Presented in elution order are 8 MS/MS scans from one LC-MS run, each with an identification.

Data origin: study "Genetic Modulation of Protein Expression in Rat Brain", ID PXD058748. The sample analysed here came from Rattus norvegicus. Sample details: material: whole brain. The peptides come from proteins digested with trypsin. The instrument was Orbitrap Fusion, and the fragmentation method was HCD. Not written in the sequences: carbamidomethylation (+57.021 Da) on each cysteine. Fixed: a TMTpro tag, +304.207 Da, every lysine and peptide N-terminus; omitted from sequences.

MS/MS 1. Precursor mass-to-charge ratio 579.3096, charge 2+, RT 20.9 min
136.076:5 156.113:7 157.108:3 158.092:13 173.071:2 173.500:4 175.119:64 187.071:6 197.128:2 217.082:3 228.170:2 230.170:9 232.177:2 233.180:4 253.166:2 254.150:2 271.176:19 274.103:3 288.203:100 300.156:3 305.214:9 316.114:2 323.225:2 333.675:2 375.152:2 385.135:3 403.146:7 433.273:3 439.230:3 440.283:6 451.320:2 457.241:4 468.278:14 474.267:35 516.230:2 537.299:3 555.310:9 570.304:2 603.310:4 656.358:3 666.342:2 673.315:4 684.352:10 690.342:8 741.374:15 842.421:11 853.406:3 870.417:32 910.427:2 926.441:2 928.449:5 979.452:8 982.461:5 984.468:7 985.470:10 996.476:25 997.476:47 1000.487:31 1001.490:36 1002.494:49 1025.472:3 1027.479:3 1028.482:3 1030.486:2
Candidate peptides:
* YSEGEIR [very strong]
Backbone bonds with an ion: 6 of 6
Residues whose order the peaks leave open: none
Peak identities:
175.119: y1+
288.203: y2+
474.267: y4+
603.310: y5+
690.342: y6+
468.278: b1+
555.310: b2+
684.352: b3+
741.374: b4+
870.417: b5+
157.108: y1-H2O+
158.092: y1-NH3+
271.176: y2-NH3+
457.241: y4-NH3+
673.315: y6-NH3+
537.299: b2-H2O+
666.342: b3-H2O+
440.283: a1+
656.358: a3+
842.421: a5+
570.304: parent-H2O++
187.071: internal EG
217.082: internal SE
274.103: internal SEG
300.156: internal GEI
316.114: internal EGE
403.146: internal SEGE
136.076: immonium Y
305.214: whole tag

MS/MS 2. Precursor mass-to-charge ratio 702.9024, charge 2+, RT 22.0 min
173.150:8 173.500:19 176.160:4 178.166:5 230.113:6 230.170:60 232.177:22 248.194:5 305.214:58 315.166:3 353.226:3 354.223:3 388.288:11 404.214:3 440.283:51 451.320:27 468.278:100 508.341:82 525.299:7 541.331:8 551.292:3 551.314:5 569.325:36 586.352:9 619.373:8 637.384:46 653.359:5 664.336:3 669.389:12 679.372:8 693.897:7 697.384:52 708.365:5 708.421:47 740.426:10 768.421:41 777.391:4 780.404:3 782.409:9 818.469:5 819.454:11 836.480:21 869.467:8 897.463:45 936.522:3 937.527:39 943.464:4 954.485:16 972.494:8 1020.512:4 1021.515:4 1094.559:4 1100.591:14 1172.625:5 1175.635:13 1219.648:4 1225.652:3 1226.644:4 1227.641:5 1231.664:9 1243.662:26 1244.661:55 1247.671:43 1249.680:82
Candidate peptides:
* YTQAEGK [very strong]
Backbone bonds with an ion: 6 of 6
Residues whose order the peaks leave open: none
Peak identities:
451.320: y1+
508.341: y2+
637.384: y3+
708.421: y4+
836.480: y5+
937.527: y6+
468.278: b1+
569.325: b2+
697.384: b3+
768.421: b4+
897.463: b5+
954.485: b6+
619.373: y3-H2O+
818.469: y5-H2O+
819.454: y5-NH3+
551.314: b2-H2O+
679.372: b3-H2O+
440.283: a1+
541.331: a2+
669.389: a3+
740.426: a4+
869.467: a5+
693.897: parent-H2O++
230.113: internal TQ
305.214: whole tag

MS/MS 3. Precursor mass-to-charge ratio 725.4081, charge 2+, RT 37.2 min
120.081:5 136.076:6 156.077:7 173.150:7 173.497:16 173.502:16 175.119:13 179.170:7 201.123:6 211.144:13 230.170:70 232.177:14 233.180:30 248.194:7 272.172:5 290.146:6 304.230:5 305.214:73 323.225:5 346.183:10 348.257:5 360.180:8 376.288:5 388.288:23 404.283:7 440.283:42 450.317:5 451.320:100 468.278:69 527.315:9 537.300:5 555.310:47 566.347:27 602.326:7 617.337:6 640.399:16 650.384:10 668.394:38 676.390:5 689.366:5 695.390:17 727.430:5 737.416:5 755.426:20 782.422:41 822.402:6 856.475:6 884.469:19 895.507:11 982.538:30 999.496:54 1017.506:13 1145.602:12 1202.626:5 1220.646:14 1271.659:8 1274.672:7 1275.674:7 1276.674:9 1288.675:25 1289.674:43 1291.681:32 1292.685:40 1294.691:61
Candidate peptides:
* YSLSEDK [very strong]
Backbone bonds with an ion: 6 of 6
Residues whose order the peaks leave open: none
Peak identities:
451.320: y1+
566.347: y2+
695.390: y3+
782.422: y4+
895.507: y5+
982.538: y6+
468.278: b1+
555.310: b2+
668.394: b3+
755.426: b4+
884.469: b5+
999.496: b6+
537.300: b2-H2O+
650.384: b3-H2O+
737.416: b4-H2O+
440.283: a1+
527.315: a2+
640.399: a3+
727.430: a4+
856.475: a5+
201.123: internal SL
136.076: immonium Y
305.214: whole tag

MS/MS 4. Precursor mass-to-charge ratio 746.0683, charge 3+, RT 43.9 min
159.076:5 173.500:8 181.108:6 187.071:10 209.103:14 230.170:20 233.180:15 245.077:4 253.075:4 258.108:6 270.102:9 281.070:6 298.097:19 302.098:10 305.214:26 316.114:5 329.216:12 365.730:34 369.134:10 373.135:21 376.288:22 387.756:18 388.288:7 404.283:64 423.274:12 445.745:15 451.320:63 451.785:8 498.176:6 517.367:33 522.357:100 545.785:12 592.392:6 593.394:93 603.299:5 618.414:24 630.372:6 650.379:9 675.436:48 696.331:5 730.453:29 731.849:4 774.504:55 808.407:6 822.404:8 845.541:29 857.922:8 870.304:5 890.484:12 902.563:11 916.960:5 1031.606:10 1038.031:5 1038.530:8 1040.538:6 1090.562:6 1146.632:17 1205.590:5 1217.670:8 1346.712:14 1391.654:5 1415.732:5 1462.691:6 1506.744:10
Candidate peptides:
* VLTGVAGEDAECHAAK [very strong]
Backbone bonds with an ion: 15 of 15
Residues whose order the peaks leave open: none
Peak identities:
451.320: y1+
522.357: y2+
593.394: y3+
730.453: y4+
365.730: y4++
890.484: y5+
445.745: y5++
1090.562: y7+
545.785: y7++
1205.590: y8+
603.299: y8++
1391.654: y10+
696.331: y10++
1462.691: y11+
731.849: y11++
916.960: y15++
404.283: b1+
517.367: b2+
618.414: b3+
675.436: b4+
774.504: b5+
845.541: b6+
902.563: b7+
1031.606: b8+
1146.632: b9+
1217.670: b10+
1346.712: b11+
1506.744: b12+
822.404: b13++
857.922: b14++
376.288: a1+
159.076: internal TG
181.108: internal HA-CO
187.071: internal GE
209.103: internal HA
245.077: internal ED
258.108: internal AGE
270.102: internal CH-CO
298.097: internal CH
302.098: internal GED
316.114: internal EDA
369.134: internal CHA
373.135: internal AGED
498.176: internal AECH
305.214: whole tag

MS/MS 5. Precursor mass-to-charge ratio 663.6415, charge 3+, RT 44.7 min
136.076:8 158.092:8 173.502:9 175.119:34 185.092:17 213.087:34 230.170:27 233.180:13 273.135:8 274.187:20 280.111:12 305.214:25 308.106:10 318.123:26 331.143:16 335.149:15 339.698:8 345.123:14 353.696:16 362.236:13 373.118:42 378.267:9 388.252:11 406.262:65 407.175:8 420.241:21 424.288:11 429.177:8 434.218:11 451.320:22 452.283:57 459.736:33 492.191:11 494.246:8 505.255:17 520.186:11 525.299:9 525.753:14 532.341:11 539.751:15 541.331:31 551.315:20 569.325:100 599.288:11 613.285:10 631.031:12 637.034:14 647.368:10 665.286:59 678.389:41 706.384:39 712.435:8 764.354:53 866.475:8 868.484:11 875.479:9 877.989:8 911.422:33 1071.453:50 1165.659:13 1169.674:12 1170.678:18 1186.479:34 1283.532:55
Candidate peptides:
* TYHPDCFVCAVCR [very strong]
Backbone bonds with an ion: 12 of 12
Residues whose order the peaks leave open: none
Peak identities:
175.119: y1+
335.149: y2+
434.218: y3+
505.255: y4+
665.286: y5+
764.354: y6+
911.422: y7+
1071.453: y8+
1186.479: y9+
1283.532: y10+
406.262: b1+
569.325: b2+
706.384: b3+
353.696: b3++
459.736: b5++
539.751: b6++
613.285: b7++
158.092: y1-NH3+
318.123: y2-NH3+
551.315: b2-H2O+
378.267: a1+
541.331: a2+
678.389: a3+
185.092: internal PD-CO
213.087: internal PD
280.111: internal CF-CO
308.106: internal CF
331.143: internal VCA
373.118: internal PDC
407.175: internal CFV
520.186: internal PDCF
136.076: immonium Y
305.214: whole tag

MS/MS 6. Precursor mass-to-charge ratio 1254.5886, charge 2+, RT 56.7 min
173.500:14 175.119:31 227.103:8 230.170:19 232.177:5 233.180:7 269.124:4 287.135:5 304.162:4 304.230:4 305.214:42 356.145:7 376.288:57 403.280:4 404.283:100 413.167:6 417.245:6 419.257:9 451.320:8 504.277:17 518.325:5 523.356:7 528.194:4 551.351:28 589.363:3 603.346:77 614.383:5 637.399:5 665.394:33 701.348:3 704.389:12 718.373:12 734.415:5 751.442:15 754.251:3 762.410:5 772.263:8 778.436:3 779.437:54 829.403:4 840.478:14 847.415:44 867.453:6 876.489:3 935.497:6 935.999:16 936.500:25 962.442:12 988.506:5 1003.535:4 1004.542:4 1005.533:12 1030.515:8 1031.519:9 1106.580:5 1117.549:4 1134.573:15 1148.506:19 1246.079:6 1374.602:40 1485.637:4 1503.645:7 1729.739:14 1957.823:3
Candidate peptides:
* VFNNPEEPEGEDEDVSLER [very strong]
Backbone bonds with an ion: 16 of 18
Residues whose order the peaks leave open: P8-E9, G10-E11
Peak identities:
175.119: y1+
304.162: y2+
417.245: y3+
504.277: y4+
603.346: y5+
718.373: y6+
847.415: y7+
962.442: y8+
1148.506: y10+
1374.602: y12+
1503.645: y13+
1729.739: y15+
1957.823: y17+
404.283: b1+
551.351: b2+
665.394: b3+
779.437: b4+
876.489: b5+
1005.533: b6+
1134.573: b7+
287.135: y2-NH3+
701.348: y6-NH3+
829.403: y7-H2O+
1485.637: y13-H2O+
762.410: b4-NH3+
988.506: b6-NH3+
1117.549: b7-NH3+
376.288: a1+
523.356: a2+
637.399: a3+
751.442: a4+
1106.580: a7+
1246.079: parent-NH3++
227.103: internal PE
356.145: internal PEE
413.167: internal EPEG
528.194: internal PEGED
305.214: whole tag

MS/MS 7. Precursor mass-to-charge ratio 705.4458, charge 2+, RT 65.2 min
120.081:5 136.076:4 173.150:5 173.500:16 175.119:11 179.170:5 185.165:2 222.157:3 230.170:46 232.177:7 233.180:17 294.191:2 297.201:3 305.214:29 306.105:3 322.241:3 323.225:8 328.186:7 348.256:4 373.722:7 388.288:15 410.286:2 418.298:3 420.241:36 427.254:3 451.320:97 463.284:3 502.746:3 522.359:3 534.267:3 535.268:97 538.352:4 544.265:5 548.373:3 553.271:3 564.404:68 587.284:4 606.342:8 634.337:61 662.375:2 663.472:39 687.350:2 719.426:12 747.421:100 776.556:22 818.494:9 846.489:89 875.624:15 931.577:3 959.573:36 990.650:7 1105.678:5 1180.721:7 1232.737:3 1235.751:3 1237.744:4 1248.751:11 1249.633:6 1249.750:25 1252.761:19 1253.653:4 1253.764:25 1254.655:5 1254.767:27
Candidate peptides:
* DDVLVIK [very strong]
Backbone bonds with an ion: 6 of 6
Residues whose order the peaks leave open: none
Peak identities:
451.320: y1+
564.404: y2+
663.472: y3+
776.556: y4+
875.624: y5+
990.650: y6+
420.241: b1+
535.268: b2+
634.337: b3+
747.421: b4+
846.489: b5+
959.573: b6+
606.342: a3+
719.426: a4+
818.494: a5+
931.577: a6+
328.186: internal DVL
427.254: internal DVLV
305.214: whole tag

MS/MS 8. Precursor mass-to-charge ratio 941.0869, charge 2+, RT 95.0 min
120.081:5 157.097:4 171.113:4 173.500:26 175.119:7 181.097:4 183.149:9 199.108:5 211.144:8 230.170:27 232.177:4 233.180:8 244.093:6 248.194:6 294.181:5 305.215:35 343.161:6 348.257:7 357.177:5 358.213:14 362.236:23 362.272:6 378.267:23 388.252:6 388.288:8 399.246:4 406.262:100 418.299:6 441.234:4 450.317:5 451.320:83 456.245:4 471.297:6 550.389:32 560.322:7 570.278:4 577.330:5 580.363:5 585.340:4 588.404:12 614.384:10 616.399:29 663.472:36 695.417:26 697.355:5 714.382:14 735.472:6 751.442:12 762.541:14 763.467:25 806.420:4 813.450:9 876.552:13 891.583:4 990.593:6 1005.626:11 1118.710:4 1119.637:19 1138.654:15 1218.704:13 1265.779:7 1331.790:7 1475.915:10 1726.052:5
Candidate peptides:
* TPIFLNEVLVK [very strong]
Backbone bonds with an ion: 9 of 10
Residues whose order the peaks leave open: P2-I3
Peak identities:
451.320: y1+
550.389: y2+
663.472: y3+
762.541: y4+
891.583: y5+
1005.626: y6+
1118.710: y7+
1265.779: y8+
1475.915: y10+
406.262: b1+
616.399: b3+
763.467: b4+
876.552: b5+
990.593: b6+
1119.637: b7+
1218.704: b8+
1331.790: b9+
378.267: a1+
588.404: a3+
735.472: a4+
183.149: internal PI-CO
211.144: internal PI
244.093: internal NE
343.161: internal NEV
357.177: internal LNE
358.213: internal PIF
456.245: internal LNEV
471.297: internal PIFL
585.340: internal PIFLN
714.382: internal PIFLNE
120.081: immonium F
305.215: whole tag